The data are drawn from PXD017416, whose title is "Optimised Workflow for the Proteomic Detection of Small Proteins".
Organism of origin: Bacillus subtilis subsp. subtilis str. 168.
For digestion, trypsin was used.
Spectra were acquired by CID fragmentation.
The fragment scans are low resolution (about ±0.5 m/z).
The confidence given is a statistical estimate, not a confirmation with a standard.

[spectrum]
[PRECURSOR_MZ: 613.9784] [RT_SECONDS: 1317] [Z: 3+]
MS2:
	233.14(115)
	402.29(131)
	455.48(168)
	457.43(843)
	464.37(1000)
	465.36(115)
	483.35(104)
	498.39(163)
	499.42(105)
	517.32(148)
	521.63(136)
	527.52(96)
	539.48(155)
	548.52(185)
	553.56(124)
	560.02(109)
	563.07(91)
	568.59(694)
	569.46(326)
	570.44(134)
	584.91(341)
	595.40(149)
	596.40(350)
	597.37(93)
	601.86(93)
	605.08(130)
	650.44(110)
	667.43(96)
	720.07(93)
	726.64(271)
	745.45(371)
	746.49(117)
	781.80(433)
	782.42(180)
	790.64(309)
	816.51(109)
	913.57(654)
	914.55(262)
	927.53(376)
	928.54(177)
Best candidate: FLQGKHTDPAEVDNIR
Confidence: fairly high
Lower-ranked matches: none
Molecular formula: C80H126N24O26; Precursor error: -7.7 ppm; Matched intensity: 58%; Backbone bonds with an ion: 7 of 15; Taxon: Bacillus subtilis; Measured neutral mass: 1838.913 Da; Stretches of unproven order: F1-L2, G4-D8, E11-V12, N14-R16
Ion assignments: 402.29 y3+; 517.32 y4+; 745.45 y6+; 816.51 y7+; 913.57 y8+; 457.43 y8++; 726.64 y13++; 790.64 y14++; 527.52 y14+++; 927.53 b8+; 464.37 b8++; 548.52 b10++; 720.07 b13++; 455.48 b8-H2O++; 539.48 b10-H2O++; 233.14 a2+; 746.49 y6+ M+1; 914.55 y8+ M+1; 928.54 b8+ M+1